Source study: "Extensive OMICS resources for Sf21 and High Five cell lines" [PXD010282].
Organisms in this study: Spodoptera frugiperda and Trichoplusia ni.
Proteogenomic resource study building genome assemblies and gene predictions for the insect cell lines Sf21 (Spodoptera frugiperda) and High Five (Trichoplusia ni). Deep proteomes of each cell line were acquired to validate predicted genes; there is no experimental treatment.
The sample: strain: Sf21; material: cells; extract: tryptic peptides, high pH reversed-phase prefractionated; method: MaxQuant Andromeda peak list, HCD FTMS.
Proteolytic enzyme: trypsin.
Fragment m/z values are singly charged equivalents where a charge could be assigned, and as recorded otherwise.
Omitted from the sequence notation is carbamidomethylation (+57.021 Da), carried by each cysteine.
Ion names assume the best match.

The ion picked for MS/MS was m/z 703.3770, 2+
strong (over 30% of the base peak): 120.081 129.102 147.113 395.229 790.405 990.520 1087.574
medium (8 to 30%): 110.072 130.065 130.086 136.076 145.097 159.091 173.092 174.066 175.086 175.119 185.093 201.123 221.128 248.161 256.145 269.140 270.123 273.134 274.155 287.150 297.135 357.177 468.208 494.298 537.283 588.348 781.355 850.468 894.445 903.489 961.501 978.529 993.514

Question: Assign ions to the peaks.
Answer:
| m/z | ion |
|---|---|
| 147.113 | y1 |
| 248.161 | y2 |
| 395.229 | y3 |
| 494.298 | y4 |
| 850.468 | y7 |
| 978.529 | y8 |
| 129.102 | y1-H2O |
| 130.086 | y1-NH3 |
| 961.501 | y8-NH3 |
| 297.135 | b2-H2O |
| 894.445 | b7-H2O |
| 993.514 | b8-H2O |
| 287.150 | a2 |
| 357.177 | int NEL |
| 120.081 | Imm-F |
| 159.091 | Imm-W |

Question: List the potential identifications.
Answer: QWIQNELVFTK (very strong)

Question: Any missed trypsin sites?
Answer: No site was missed.